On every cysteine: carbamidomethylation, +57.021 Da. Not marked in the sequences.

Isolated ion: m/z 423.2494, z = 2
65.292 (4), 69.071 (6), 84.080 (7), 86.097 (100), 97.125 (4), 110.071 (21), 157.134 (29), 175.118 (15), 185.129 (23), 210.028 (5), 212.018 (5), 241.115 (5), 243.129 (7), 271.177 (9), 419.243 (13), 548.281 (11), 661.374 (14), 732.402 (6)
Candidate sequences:
- IALEMLR (99%)
Mods: none
Elemental formula: C37H68N10O10S
Calculated monoisotopic mass: 844.4841 Da
Mass error: +0.2 ppm
Share of listed intensity explained: 77%
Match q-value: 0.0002
Source protein: DNA gyrase subunit A (gyrA, P72524)
Residues: 128-134
Species: Streptococcus pneumoniae
Precursor neutral mass: 844.484 Da
Order not fixed by the main ion series: M5-L6
Peak identities: y1 at 175.118; y3 at 419.243; y4 at 548.281; y5 at 661.374; y6 at 732.402; b2 at 185.129; y2-NH3 at 271.177; a2 at 157.134; imm(L/I) at 86.097

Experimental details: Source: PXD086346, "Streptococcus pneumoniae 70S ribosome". Sample organism: Streptococcus pneumoniae TIGR4. Recorded for this sample: strain: TIGR4; material: purified 70S ribosome; extract: in-gel trypsin digest, three gel slices. The protein sample was treated with trypsin for digestion. The mass spectrometer was Q Exactive HF.